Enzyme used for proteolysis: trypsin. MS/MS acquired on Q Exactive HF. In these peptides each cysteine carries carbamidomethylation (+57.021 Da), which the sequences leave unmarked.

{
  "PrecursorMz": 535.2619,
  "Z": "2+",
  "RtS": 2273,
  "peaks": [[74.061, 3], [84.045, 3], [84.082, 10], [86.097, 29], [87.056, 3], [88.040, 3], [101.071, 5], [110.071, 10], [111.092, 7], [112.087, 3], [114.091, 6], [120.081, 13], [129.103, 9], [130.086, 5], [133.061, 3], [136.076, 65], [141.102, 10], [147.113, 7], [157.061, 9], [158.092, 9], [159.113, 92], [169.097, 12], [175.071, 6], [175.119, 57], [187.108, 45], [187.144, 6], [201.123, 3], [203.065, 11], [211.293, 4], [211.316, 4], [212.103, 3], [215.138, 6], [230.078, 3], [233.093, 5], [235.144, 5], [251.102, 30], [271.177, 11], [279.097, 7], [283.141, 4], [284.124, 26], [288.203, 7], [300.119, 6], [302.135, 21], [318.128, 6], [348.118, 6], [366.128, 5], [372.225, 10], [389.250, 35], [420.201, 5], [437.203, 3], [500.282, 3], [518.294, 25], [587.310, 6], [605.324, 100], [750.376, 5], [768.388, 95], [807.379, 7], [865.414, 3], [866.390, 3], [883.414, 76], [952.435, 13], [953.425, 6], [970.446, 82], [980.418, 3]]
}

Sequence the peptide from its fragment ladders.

The neutral mass calculated from the precursor m/z 535.2619 and charge 2+ is 1068.509 Da.

Starting from water plus a proton (19.018), the y series reads from the C-terminus:
y1 175.119: +156.101 = R
y2 288.203: +113.084 = L/I
y3 389.250: +101.047 = T
y4 518.294: +129.044 = E
y5 605.324: +87.030 = S
y6 768.388: +163.064 = Y
y7 883.414: +115.026 = D
y8 970.446: +87.032 = S
What is left from the last y ion to MH+: 99.07 = V

b ions read from the N-terminal end; the starting point is a proton (1.007):
b2 187.108: +186.101 = a gap consistent with S + V
b3 302.135: +115.027 = D

With a calculated mass of 1068.509 Da, VSDYSETLR is the matched peptide. Note that the steps do not separate L from I.

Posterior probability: 99%
Ions assigned:
* 74.061 = immonium T
* 84.045 = immonium E-H2O
* 86.097 = immonium L/I
* 88.040 = immonium D
* 112.087 = immonium R-NH3
* 136.076 = immonium Y
* 158.092 = y1-NH3
* 159.113 = a2
* 169.097 = b2-H2O
* 175.071 = internal SD-CO
* 175.119 = y1
* 187.108 = b2
* 187.144 = internal TL-CO
* 203.065 = internal SD
* 215.138 = internal TL
* 233.093 = internal YS-H2O
* 251.102 = internal YS
* 271.177 = y2-NH3
* 279.097 = internal DY
* 284.124 = b3-H2O
* 288.203 = y2
* 300.119 = internal SET-H2O
* 302.135 = b3
* 318.128 = internal SET
* 348.118 = internal SDY-H2O
* 366.128 = internal SDY
* 372.225 = y3-NH3
* 389.250 = y3
* 500.282 = y4-H2O
* 518.294 = y4
* 587.310 = y5-H2O
* 605.324 = y5
* 750.376 = y6-H2O
* 768.388 = y6
* 866.390 = y7-NH3
* 883.414 = y7
* 952.435 = y8-H2O
* 953.425 = y8-NH3
* 970.446 = y8